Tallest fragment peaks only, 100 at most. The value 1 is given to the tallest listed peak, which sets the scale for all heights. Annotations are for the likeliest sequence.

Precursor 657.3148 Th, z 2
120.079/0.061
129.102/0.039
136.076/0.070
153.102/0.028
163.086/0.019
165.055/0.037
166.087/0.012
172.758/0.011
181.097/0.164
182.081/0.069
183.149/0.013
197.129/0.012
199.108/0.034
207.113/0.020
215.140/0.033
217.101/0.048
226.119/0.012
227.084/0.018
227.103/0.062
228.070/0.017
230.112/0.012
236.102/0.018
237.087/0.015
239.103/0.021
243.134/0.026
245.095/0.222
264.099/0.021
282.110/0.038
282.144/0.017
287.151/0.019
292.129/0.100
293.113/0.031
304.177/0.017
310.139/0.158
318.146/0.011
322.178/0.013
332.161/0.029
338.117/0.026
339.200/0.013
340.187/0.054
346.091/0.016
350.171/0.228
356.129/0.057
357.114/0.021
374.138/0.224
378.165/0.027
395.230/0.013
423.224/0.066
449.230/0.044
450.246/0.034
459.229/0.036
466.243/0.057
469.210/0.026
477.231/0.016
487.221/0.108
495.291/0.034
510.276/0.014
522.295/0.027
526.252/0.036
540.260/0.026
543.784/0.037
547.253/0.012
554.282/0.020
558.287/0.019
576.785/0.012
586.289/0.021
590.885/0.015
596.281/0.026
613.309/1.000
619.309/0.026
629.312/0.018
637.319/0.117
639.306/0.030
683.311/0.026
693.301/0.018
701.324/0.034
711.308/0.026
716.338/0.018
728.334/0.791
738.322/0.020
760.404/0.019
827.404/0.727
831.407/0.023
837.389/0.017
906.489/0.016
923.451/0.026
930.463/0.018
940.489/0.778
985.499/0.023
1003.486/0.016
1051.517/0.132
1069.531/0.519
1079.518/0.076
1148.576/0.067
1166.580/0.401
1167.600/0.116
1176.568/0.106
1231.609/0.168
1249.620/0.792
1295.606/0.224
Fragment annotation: 182.081 is y1, 310.139 is y2, 466.243 is y3, 613.309 is y4, 728.334 is y5, 827.404 is y6, 940.489 is y7, 1069.531 is y8, 1166.580 is y9, 245.095 is b2, 374.138 is b3, 487.221 is b4, 586.289 is b5, 701.324 is b6, 292.129 is y2-H2O, 293.113 is y2-NH3, 596.281 is y4-NH3, 711.308 is y5-NH3, 1051.517 is y8-H2O, 1148.576 is y9-H2O, 181.097 is b2-CH4SO, 227.084 is b2-H2O, 356.129 is b3-H2O, 423.224 is b4-CH4SO, 469.210 is b4-H2O, 522.295 is b5-CH4SO, 637.319 is b6-CH4SO, 683.311 is b6-H2O, 217.101 is a2, 459.229 is a4, 199.108 is internal PE-CO, 215.140 is internal EL-CO, 227.103 is internal PE, 243.134 is internal EL, 304.177 is internal FR, 322.178 is internal PEL-H2O, 340.187 is internal PEL, 554.282 is internal PELVD, 120.079 is F immonium, 136.076 is Y immonium
Peptide matches:
- M(ox)PELVDFRQY - confident, 99%
Error: +2.2 ppm; Intensity explained: 70%; Cleavages seen: 9 of 9; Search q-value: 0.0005; Species: Homo sapiens; Neutral mass: 1312.615 Da

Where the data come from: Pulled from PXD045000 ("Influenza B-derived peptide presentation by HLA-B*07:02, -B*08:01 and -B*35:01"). The sample under study is from Homo sapiens. Experimental condition: strain: C1R.B*35:01; material: B-lymphoblastoid cells; genotype: transfected with HLA-B*35:01; treatment: uninfected; extract: HLA class I peptides immunopurified with W6/32 antibody; fraction: pool 7. Proteolytic digestion was not part of the sample preparation. The spectra were recorded on Q Exactive.